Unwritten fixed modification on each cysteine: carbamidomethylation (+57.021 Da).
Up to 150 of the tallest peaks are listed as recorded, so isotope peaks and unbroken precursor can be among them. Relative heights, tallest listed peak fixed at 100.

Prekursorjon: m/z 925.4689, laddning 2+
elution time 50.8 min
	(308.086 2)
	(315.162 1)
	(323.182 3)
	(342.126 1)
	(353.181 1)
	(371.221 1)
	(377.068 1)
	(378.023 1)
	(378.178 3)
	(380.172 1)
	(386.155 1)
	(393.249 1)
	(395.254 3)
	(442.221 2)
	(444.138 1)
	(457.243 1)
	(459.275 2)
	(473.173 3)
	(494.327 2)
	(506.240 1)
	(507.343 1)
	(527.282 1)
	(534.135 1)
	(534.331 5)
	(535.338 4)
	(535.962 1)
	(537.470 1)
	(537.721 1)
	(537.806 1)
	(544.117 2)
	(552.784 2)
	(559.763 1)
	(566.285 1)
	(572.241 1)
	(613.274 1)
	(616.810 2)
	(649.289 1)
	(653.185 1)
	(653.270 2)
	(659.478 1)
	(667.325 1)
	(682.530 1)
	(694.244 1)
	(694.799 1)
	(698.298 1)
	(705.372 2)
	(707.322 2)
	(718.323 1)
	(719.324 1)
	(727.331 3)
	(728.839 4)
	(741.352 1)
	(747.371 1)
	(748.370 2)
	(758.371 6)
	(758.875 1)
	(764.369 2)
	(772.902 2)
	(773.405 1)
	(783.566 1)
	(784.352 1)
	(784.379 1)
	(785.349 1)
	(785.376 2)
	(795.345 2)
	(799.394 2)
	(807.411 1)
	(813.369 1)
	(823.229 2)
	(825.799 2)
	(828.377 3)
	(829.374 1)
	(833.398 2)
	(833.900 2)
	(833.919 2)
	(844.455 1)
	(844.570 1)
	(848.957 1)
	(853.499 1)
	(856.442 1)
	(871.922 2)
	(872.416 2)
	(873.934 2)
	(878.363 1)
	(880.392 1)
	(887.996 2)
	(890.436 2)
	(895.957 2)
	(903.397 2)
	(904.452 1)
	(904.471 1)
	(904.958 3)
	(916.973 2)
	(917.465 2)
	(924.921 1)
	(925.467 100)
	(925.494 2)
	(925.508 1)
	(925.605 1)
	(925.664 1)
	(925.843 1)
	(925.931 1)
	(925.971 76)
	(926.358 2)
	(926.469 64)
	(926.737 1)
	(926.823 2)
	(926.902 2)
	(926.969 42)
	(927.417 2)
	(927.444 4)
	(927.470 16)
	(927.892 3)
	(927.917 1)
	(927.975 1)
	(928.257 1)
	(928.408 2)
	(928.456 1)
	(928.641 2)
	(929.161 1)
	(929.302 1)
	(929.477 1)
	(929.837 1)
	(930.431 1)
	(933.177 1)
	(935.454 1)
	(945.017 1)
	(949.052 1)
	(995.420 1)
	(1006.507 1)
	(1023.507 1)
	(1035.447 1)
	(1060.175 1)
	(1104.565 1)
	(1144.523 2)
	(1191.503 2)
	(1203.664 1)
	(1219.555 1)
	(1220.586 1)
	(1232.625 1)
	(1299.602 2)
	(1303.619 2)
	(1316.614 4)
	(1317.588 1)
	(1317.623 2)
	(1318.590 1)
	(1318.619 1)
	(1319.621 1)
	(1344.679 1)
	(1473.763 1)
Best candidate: ALVIHPEEDVQIQACK, 0.40
Ions assigned:
| m/z | ion |
|---|---|
| 378.178 | y3 |
| 506.240 | y4 |
| 534.331 | b5 |
| 718.323 | y12-H2O²⁺ |
| 727.331 | y12²⁺ |
| 747.371 | y6 |
| 833.398 | y14²⁺ |
| 833.900 | y14²⁺ 13C |
| 916.973 | parent-NH3²⁺ |
| 925.467 | parent²⁺ |
| 1219.555 | y10 |
| 1299.602 | y11-NH3 |
| 1316.614 | y11 |
| 1317.623 | y11 13C |
| 1318.619 | y11 13C2 |

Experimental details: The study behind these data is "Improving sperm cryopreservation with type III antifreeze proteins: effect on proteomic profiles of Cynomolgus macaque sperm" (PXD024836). Conditions of this sample: organism: Macaca fascicularis; material: sperm. The proteins were cleaved with trypsin. Analysis was carried out on timsTOF Pro.